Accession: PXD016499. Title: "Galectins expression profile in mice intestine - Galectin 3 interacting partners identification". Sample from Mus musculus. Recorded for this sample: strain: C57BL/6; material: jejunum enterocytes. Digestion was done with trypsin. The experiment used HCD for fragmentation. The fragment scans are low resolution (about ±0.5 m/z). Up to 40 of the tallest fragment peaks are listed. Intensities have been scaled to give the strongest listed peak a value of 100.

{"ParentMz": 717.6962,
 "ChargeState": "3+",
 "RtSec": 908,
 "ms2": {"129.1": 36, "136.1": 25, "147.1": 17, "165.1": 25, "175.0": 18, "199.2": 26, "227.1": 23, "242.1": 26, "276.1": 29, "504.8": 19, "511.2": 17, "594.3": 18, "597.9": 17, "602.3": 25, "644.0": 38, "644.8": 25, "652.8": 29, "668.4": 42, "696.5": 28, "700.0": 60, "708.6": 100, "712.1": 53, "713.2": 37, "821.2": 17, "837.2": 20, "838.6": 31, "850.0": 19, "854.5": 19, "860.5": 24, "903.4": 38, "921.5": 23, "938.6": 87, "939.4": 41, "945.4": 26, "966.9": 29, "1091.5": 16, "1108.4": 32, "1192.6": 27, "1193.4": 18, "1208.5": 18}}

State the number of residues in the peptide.
Its length is 20 residues.

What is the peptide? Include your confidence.
FQAEMEKGLGKDTNPTASVK
Estimated confidence: 0.99

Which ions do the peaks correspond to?
129.1: y1-H2O
147.1: y1
276.1: b2
602.3: y6
644.0: y13++
708.6: y14++
712.1: precursor-H2O+++
838.6: y16++
903.4: y17++ or b8-H2O
921.5: b8
938.6: y18++
1091.5: b10

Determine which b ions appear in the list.
b2, b8 and b10.

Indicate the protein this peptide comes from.
Hexokinase HKDC1 (Hkdc1, Q91W97), residues 43 to 62.

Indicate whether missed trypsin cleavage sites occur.
Count: 2. Location: after K7 and K11.